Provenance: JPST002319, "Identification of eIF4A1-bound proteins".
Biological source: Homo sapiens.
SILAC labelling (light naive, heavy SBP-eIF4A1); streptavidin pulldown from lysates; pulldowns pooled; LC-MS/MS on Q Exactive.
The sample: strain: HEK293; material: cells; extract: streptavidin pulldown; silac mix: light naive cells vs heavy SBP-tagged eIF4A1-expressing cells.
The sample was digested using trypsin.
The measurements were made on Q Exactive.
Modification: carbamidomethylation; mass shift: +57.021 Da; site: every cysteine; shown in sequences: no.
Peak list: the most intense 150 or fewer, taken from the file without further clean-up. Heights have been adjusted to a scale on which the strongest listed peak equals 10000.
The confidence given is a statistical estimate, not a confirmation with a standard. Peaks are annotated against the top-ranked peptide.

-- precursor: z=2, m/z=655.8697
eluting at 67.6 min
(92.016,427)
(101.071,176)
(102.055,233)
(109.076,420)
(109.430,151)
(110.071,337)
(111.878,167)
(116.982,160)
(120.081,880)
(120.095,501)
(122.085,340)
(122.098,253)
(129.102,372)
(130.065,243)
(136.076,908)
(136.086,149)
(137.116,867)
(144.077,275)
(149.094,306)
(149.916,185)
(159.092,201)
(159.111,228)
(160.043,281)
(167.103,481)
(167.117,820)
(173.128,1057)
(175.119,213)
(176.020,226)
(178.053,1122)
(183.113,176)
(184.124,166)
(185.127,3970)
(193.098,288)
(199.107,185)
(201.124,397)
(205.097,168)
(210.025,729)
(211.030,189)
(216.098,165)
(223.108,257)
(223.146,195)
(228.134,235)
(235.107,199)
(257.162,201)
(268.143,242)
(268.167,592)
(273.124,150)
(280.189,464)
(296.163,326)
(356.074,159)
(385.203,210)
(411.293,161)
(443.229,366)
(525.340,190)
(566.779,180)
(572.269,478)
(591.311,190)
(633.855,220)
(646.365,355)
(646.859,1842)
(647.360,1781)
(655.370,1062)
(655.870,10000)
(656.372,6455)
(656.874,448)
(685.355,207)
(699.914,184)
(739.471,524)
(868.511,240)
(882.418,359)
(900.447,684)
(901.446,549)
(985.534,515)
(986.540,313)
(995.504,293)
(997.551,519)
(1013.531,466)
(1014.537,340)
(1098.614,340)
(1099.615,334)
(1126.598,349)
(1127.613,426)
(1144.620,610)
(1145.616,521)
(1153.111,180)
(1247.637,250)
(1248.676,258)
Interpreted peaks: 102.055 is imm E | 120.081 is imm F | 167.117 is y1-H2O+ | 185.127 is y1+ | 411.293 is y3+ | 443.229 is b3+ | 525.340 is y4+ | 572.269 is b4+ | 646.859 is precursor-H2O++ | 647.360 is precursor-H2O++ 13C | 655.870 is precursor++ | 656.372 is precursor++ 13C | 656.874 is precursor++ 13C2 | 685.355 is b5+ | 739.471 is y6+ | 868.511 is y7+ | 900.447 is b7+ | 901.446 is b7+ 13C | 985.534 is a8+ | 986.540 is a8+ 13C | 997.551 is y8+ | 1013.531 is b8+ | 1014.537 is b8+ 13C | 1144.620 is y9+ | 1145.616 is y9+ 13C
Candidates, best first:
1. R[Label:13C(6)15N(4)]FEELTNLIR[Label:13C(6)15N(4)] 99%
Mods: a heavy SILAC label on R1 and a heavy SILAC label on R10; Molecular formula: C45[13C]12H95N9[15N]8O17; Mass error: -0.7 ppm; Intensity explained: 62%; Bond coverage: 9 of 9; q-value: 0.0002